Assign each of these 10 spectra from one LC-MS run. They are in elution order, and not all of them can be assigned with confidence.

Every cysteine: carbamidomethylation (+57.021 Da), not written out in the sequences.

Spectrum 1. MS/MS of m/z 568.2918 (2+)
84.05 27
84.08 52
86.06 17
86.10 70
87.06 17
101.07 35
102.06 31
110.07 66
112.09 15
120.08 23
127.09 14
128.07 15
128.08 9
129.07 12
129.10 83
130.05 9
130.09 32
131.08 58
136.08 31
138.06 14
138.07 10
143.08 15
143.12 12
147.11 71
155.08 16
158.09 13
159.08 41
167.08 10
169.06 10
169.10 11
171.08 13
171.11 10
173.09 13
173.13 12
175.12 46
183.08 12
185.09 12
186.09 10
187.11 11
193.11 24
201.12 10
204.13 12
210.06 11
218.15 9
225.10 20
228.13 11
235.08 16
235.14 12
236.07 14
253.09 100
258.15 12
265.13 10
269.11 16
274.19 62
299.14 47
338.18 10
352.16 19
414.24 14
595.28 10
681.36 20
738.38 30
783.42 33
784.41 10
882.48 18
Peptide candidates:
  DHVSGLHDVR selected as M+1, 0.30
Interpreted peaks: 86.10 L/I immonium; 110.07 H immonium; 112.09 R-NH3 immonium; 158.09 y1-NH3; 175.12 y1; 225.10 a2; 235.08 b2-H2O; 253.09 b2; 258.15 SGL internal; 274.19 y2; 352.16 b3; 783.42 y7; 882.48 y8

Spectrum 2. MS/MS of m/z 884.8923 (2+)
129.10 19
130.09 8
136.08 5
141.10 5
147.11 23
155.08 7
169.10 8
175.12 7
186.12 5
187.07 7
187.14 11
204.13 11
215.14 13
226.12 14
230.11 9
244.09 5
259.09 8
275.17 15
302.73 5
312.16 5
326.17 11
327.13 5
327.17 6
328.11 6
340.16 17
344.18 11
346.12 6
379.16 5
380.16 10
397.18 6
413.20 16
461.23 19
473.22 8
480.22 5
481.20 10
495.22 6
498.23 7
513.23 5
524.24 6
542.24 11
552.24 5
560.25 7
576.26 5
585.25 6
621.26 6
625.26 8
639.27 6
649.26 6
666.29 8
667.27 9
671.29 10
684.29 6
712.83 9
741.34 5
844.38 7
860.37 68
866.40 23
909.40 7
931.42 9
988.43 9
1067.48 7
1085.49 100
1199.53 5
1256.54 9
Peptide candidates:
  GETGPAGNPGAP(ox)GNDGEAGK, 0.70
Interpreted peaks: 129.10 y1-H2O; 130.09 y1-NH3; 141.10 PA-CO internal; 147.11 y1; 155.08 GP internal; 169.10 PA internal; 186.12 y2-H2O; 187.07 b2; 204.13 y2; 226.12 GPA internal; 275.17 y3; 327.13 b4-H2O; 327.17 TGPA internal; 340.16 PAGN internal; 461.23 y5; 495.22 b6-H2O; 513.23 b6; 552.24 b7-H2O; 576.26 y6; 666.29 b8-H2O; 667.27 b8-NH3; 684.29 b8; 712.83 y16++; 741.34 y17++; 860.37 y9; 909.40 b11; 931.42 y10; 988.43 y11; 1067.48 y12-H2O; 1085.49 y12; 1199.53 y13; 1256.54 y14

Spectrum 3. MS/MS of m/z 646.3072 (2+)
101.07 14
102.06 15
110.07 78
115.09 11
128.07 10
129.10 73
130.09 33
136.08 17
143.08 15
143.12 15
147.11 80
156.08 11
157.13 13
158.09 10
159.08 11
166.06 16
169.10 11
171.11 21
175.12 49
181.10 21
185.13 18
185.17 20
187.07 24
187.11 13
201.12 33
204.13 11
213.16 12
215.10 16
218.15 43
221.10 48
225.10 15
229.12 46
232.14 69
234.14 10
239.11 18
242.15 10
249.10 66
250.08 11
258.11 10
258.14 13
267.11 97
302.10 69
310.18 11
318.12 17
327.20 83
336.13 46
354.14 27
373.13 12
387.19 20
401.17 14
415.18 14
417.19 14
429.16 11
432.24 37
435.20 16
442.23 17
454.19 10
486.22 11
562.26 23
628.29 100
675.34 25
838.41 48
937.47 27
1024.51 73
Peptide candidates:
  EHSVYLTNDGR selected as M+1, 0.90
Monoisotopic mass: 1289.6000 Da | Share of listed intensity explained: 38% | Species: Caenorhabditis elegans
Interpreted peaks: 102.06 a1; 110.07 H immonium; 136.08 Y immonium; 158.09 y1-NH3; 175.12 y1; 232.14 y2; 239.11 a2; 249.10 b2-H2O; 267.11 b2; 336.13 b3-H2O; 354.14 b3; 435.20 b4-H2O; 562.26 y5; 675.34 y6; 838.41 y7; 937.47 y8; 1024.51 y9

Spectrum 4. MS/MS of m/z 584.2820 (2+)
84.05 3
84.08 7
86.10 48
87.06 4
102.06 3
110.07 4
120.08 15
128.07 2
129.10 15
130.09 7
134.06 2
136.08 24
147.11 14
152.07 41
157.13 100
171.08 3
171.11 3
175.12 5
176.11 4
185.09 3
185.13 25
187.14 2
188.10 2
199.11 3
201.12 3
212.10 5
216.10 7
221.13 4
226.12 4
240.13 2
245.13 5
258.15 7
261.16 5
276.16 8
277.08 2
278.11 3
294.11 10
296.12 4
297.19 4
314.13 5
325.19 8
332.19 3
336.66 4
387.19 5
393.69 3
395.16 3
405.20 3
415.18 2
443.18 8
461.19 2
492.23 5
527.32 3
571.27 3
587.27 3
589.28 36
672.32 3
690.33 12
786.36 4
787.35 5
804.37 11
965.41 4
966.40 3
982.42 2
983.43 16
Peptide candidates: not identified

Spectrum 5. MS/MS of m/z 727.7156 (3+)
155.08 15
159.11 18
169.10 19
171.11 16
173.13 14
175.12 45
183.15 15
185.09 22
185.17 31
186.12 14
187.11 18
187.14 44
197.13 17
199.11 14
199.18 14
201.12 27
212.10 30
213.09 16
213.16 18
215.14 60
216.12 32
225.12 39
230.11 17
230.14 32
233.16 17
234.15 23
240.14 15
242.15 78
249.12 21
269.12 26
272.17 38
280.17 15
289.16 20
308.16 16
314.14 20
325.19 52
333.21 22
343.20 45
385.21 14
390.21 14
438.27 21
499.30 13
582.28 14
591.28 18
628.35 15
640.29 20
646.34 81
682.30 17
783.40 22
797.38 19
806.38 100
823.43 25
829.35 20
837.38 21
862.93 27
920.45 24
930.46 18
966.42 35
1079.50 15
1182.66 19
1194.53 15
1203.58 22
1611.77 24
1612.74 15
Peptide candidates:
  IQTILPSSHCIFHPTDVSK selected as M+1, 0.99
Monoisotopic mass: 2179.1096 Da | Share of listed intensity explained: 39% | Species: Caenorhabditis elegans
Interpreted peaks: 225.12 b2-NH3; 234.15 y2; 242.15 b2; 314.14 PTD internal; 325.19 b3-H2O; 333.21 y3; 343.20 b3; 385.21 LPSS internal; 438.27 b4-H2O; 646.34 y6; 682.30 PSSHCI internal; 783.40 y7; 797.38 y14-H2O++; 806.38 y14++; 862.93 y15++; 930.46 y8; 1203.58 y10; 1611.77 y14

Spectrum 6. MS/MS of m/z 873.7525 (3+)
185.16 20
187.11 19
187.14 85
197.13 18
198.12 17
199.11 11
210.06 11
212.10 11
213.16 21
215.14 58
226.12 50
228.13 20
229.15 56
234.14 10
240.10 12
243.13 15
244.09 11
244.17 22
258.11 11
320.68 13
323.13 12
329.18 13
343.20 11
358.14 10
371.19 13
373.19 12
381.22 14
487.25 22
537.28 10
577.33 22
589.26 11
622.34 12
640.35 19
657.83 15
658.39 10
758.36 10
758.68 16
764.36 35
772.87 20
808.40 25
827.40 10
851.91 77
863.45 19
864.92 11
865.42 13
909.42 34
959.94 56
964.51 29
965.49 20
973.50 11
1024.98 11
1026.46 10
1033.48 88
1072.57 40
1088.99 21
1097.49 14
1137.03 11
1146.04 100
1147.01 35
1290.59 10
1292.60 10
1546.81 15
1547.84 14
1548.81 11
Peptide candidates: not identified

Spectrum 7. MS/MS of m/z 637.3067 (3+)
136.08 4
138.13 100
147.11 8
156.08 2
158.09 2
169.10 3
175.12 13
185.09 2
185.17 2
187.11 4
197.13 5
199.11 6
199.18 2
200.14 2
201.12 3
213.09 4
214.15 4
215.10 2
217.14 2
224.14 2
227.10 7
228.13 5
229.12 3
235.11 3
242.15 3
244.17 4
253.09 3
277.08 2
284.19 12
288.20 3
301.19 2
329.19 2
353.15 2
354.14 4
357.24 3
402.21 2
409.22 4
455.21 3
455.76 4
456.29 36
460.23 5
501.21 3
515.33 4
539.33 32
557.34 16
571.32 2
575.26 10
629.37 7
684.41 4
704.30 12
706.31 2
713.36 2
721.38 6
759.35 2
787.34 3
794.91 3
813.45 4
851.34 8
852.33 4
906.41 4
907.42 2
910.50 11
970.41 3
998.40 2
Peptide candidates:
  RTAMDEM(ox)FPELDPAIR selected as M+2, 0.99
Monoisotopic mass: 1906.8917 Da | Share of listed intensity explained: 30% | Species: Caenorhabditis elegans
Interpreted peaks: 158.09 y1-NH3; 175.12 y1; 288.20 y2; 329.19 b3; 455.21 PELD internal; 455.76 y8++; 456.29 y4; 460.23 b4; 571.32 y5; 575.26 b5; 684.41 y6; 704.30 b6; 787.34 b7-CH4SO; 813.45 y7; 851.34 b7; 910.50 y8; 970.41 a8; 998.40 b8

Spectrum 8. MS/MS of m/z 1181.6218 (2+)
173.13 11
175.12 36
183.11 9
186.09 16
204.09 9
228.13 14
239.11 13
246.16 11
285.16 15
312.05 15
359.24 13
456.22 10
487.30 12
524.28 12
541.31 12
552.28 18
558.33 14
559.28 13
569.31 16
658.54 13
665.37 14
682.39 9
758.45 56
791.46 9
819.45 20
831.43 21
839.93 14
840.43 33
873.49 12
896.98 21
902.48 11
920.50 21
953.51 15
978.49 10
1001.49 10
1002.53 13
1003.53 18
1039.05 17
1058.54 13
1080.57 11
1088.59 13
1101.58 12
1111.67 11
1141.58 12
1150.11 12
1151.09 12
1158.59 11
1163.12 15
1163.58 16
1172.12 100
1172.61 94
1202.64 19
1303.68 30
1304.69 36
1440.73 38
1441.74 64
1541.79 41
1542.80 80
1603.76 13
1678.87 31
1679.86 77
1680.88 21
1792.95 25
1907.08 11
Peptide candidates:
  ANVGNLLHTHTTVEDSLAGLAAR selected as M+2, 0.98
Monoisotopic mass: 2359.2244 Da | Share of listed intensity explained: 64% | Species: Caenorhabditis elegans
Interpreted peaks: 175.12 y1; 186.09 b2; 228.13 NL internal; 239.11 HT internal; 246.16 y2; 285.16 b3; 456.22 b5; 487.30 y5; 541.31 y6-NH3; 552.28 b6-NH3; 558.33 y6; 569.31 b6; 665.37 b7-NH3; 682.39 b7; 758.45 y8; 791.46 a8; 819.45 b8; 831.43 y16-NH3++; 839.93 y16++; 840.43 y16++ M+1; 873.49 y9; 902.48 b9-H2O; 920.50 b9; 1002.53 y10; 1003.53 y10 M+1; 1101.58 y11; 1141.58 b11-NH3; 1158.59 b11; 1172.12 prec-NH3++; 1202.64 y12; 1303.68 y13; 1304.69 y13 M+1; 1440.73 y14; 1441.74 y14 M+1; 1541.79 y15; 1542.80 y15 M+1; 1678.87 y16

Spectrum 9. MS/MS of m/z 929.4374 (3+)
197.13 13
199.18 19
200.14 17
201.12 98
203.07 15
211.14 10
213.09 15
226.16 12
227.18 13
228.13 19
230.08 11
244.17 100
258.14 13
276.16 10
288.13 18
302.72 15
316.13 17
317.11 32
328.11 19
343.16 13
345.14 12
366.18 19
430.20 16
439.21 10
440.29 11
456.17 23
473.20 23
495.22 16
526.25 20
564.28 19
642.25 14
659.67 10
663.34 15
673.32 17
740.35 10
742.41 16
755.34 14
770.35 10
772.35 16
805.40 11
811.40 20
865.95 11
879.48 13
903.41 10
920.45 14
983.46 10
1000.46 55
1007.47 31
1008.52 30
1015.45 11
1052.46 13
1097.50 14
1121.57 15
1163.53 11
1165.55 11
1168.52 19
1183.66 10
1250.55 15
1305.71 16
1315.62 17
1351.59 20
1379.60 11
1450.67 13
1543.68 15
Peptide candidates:
  SDNLNDIPLSHEVTSYPTEFSYEK selected as M+1, 0.99
Monoisotopic mass: 2784.2766 Da | Share of listed intensity explained: 33% | Species: Caenorhabditis elegans
Interpreted peaks: 203.07 b2; 258.14 y2-H2O; 276.16 y2; 317.11 b3; 343.16 DNL internal; 366.18 HEV internal; 430.20 b4; 439.21 y3; 526.25 y4; 564.28 PLSHE internal; 642.25 b6-NH3; 663.34 PLSHEV internal; 673.32 y5; 772.35 b7; 903.41 y7; 983.46 b18-H2O++; 1000.46 y8; 1007.47 y17++; 1163.53 y9; 1250.55 y10; 1351.59 y11; 1450.67 y12

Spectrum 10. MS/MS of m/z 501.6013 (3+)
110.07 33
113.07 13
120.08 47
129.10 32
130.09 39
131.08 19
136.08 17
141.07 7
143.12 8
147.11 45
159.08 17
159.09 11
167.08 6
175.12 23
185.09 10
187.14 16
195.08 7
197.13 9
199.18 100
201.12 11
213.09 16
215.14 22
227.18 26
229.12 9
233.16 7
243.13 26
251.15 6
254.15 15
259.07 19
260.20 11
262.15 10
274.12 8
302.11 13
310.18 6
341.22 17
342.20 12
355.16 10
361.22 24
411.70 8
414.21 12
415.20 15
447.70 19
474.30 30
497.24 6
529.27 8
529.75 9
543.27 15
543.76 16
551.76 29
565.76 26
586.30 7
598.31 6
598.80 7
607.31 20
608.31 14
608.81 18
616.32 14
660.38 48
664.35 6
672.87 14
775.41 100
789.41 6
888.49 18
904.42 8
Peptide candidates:
  GTIEILNDVHLIK with a calcium ion in place of two protons (+37.947 Da) (unlocalised), 0.40
Interpreted peaks: 110.07 H immonium; 129.10 y1-H2O; 130.09 y1-NH3; 131.08 a2; 141.07 b2-H2O; 147.11 y1; 159.08 b2; 187.14 y3++; 254.15 b3-H2O; 260.20 y2; 341.22 ILN internal; 565.76 b10++; 607.31 y10-H2O++; 616.32 y10++; 664.35 y11-NH3++; 672.87 y11++

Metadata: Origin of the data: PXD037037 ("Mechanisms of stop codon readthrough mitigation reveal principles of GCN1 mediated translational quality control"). Species in the dataset: Caenorhabditis elegans and Homo sapiens. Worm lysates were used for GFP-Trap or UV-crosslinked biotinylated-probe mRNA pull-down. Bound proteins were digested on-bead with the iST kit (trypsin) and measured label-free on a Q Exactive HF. The proteins were cleaved with trypsin. Instrument used: Q Exactive HF. Fragmentation used: HCD.